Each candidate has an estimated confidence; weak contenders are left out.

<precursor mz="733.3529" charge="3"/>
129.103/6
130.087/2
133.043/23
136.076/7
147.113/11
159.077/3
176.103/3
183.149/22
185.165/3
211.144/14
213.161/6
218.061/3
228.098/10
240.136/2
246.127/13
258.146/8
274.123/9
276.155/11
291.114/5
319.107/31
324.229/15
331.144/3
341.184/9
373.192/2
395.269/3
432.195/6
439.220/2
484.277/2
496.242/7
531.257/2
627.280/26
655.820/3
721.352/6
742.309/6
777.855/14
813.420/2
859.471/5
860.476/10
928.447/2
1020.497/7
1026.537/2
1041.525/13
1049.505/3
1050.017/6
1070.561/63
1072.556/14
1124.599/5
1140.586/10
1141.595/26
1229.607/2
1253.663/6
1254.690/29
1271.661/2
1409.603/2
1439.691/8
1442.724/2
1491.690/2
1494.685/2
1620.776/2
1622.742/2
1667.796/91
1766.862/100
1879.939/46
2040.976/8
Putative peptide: TGC(cam)LVLDEADRLLDMGYEK
Confidence: 99%
PTMs: carbamidomethylation on C3
Error: -1.2 ppm
Explained intensity: 60%
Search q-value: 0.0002
Residues the ladder does not order: T1-G2, A9-L13
Explained peaks:
147.113 → y1
276.155 → y2
439.220 → y3
496.242 → y4
627.280 → y5
742.309 → y6
655.820 → y11²⁺
1439.691 → y12
777.855 → y13²⁺
1667.796 → y14
1766.862 → y15
1879.939 → y16
1020.497 → y17²⁺
159.077 → b2
319.107 → b3
432.195 → b4
531.257 → b5
129.103 → y1-H2O
130.087 → y1-NH3
258.146 → y2-H2O
291.114 → a3
185.165 → LV-CO internal
213.161 → LV internal
218.061 → GC(cam) internal
246.127 → C(cam)L-CO internal
274.123 → C(cam)L internal
331.144 → GC(cam)L internal
373.192 → C(cam)LV internal
133.043 → imm. C(cam)
136.076 → imm. Y

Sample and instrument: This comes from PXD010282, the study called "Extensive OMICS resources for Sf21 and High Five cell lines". Species listed for the study: Spodoptera frugiperda and Trichoplusia ni. Digested with trypsin. Processing: isotope clusters collapsed and converted to charge 1; other peaks left as measured.